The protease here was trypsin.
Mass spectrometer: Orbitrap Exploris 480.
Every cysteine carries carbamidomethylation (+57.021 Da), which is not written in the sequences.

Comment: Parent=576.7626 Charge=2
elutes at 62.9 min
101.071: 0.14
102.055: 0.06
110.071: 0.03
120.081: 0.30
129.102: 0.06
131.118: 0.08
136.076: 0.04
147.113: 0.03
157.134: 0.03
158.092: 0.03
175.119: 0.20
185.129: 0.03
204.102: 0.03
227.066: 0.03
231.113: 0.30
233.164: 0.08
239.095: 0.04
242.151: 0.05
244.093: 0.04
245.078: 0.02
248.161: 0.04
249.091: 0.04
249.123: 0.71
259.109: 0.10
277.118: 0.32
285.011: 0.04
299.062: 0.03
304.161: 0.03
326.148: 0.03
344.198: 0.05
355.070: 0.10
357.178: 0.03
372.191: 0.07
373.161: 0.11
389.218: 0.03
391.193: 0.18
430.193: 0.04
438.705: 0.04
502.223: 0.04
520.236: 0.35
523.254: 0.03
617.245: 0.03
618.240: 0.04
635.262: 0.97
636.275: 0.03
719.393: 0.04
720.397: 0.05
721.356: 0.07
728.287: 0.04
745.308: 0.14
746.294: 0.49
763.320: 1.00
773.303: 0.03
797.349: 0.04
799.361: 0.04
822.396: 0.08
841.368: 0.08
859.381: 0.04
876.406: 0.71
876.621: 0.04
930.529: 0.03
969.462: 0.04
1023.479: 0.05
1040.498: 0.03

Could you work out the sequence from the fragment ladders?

For the precursor at m/z 576.7626 in charge state 2+, the neutral mass is 1151.511 Da.

y ladder from the C-terminus, baseline water + proton = 19.018:
y1 175.119: +156.101 = R
y2 304.161: +129.042 = E
y3 391.193: +87.032 = S
y4 520.236: +129.043 = E
y5 635.262: +115.026 = D
y6 763.320: +128.058 = Q
y7 876.406: +113.086 = L/I
y8 1023.479: +147.073 = F
Beyond the last y ion, up to the whole peptide (MH+): 129.04 = E

Record: peptide EFLQDESER, matched; mass 1151.509 Da, calculated. The steps do not tell L from I, so the letters chosen there are not shown by the ladders.

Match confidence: 0.99
Ion assignments: 175.119 -> y1, 304.161 -> y2, 391.193 -> y3, 520.236 -> y4, 635.262 -> y5, 763.320 -> y6, 876.406 -> y7, 438.705 -> y7(2+), 1023.479 -> y8, 277.118 -> b2, 158.092 -> y1-NH3, 502.223 -> y4-H2O, 618.240 -> y5-NH3, 746.294 -> y6-NH3, 373.161 -> y6-H2O(2+), 859.381 -> y7-NH3, 430.193 -> y7-NH3(2+), 259.109 -> b2-H2O, 372.191 -> b3-H2O, 745.308 -> b6-NH3, 102.055 -> a1, 249.123 -> a2, 227.066 -> internal DE-H2O, 242.151 -> internal LQ, 244.093 -> internal QD, 245.078 -> internal DE, 357.178 -> internal LQD, 389.218 -> internal FLQ, 101.071 -> imm Q, 120.081 -> imm F